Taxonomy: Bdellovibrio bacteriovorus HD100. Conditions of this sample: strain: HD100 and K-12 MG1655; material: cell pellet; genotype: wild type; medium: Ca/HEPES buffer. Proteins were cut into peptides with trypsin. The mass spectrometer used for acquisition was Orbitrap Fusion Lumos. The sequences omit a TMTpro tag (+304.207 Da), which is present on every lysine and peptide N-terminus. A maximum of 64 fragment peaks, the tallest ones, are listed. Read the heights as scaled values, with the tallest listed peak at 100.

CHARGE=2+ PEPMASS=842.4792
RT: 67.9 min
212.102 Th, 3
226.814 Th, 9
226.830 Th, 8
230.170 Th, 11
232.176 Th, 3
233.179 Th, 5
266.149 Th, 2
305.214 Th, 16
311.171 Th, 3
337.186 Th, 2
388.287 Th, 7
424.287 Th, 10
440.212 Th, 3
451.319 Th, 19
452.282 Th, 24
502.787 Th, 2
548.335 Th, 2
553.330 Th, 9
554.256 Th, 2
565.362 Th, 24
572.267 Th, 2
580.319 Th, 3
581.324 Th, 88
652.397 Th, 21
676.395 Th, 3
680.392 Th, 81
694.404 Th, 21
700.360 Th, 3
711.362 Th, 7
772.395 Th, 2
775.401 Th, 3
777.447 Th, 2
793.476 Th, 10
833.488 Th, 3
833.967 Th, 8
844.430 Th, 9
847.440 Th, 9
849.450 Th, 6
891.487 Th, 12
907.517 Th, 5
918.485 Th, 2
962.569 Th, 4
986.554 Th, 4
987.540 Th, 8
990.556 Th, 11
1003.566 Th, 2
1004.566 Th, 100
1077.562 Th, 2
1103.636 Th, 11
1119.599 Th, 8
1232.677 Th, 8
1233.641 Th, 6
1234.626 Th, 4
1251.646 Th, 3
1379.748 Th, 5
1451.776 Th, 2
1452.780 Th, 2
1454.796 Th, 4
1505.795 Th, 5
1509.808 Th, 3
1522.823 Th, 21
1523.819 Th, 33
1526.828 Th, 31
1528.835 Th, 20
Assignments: 212.102 [internal PN], 305.214 [cleaved tag], 311.171 [internal VPN], 424.287 [a1], 440.212 [internal EVPN], 451.319 [y1], 452.282 [b1], 502.787 [y6++], 548.335 [y2-NH3], 553.330 [a2], 554.256 [internal PNVEN], 565.362 [y2], 581.324 [b2], 652.397 [a3], 676.395 [y3-H2O], 680.392 [b3], 694.404 [y3], 777.447 [b4], 793.476 [y4], 833.967 [parent-NH3++], 891.487 [b5], 907.517 [y5], 986.554 [y6-H2O], 987.540 [y6-NH3], 990.556 [b6], 1004.566 [y6], 1103.636 [y7], 1119.599 [b7], 1232.677 [y8], 1233.641 [b8]
Proposed peptide: FEVPNVENK
Conf.: 0.99
Chemical formula: C64[13C]14H124N14[15N]4O22
Monoisotopic mass: 1682.9489 Da
Precursor error: -3.0 ppm
Matched intensity: 69%
Backbone bonds with an ion: 8 of 8
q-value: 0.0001
Protein's organism: Bdellovibrio bacteriovorus
Neutral mass: 1682.944 Da
Order taken from the database: none